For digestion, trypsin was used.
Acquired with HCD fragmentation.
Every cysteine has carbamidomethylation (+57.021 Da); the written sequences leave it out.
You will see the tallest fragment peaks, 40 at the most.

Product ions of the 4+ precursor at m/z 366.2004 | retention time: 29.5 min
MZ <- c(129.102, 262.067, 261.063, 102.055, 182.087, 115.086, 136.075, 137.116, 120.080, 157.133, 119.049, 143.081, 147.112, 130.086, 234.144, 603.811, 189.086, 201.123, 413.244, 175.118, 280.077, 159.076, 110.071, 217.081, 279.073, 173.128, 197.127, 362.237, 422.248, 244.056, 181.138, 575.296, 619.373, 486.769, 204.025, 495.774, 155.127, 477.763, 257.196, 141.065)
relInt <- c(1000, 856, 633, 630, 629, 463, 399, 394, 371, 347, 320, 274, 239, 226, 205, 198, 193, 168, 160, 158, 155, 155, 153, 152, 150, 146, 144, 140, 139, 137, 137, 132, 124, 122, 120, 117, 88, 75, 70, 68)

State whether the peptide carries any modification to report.
None.

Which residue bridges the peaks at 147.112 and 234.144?
Between the peaks lies a gap of 87.032, matching serine (S), for which the residue mass is 87.032.

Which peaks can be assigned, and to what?
m/z 147.112: y1 +K
m/z 234.144: y2 +S
m/z 362.237: y3 +K
m/z 619.373: y5 +EK
m/z 495.774: y8(2+) +EEL
m/z 603.811: y10(2+) +SE
m/z 143.081: b2 +AA
m/z 129.102: y1-H2O
m/z 130.086: y1-NH3
m/z 422.248: y7-H2O(2+)
m/z 486.769: y8-H2O(2+)
m/z 115.086: a2
m/z 102.055: immonium E

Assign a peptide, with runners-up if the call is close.
AALSEEELEKKSK
Probability: 0.99
Lower-ranked matches: none

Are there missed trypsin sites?
The count is 2, after K10 and K11.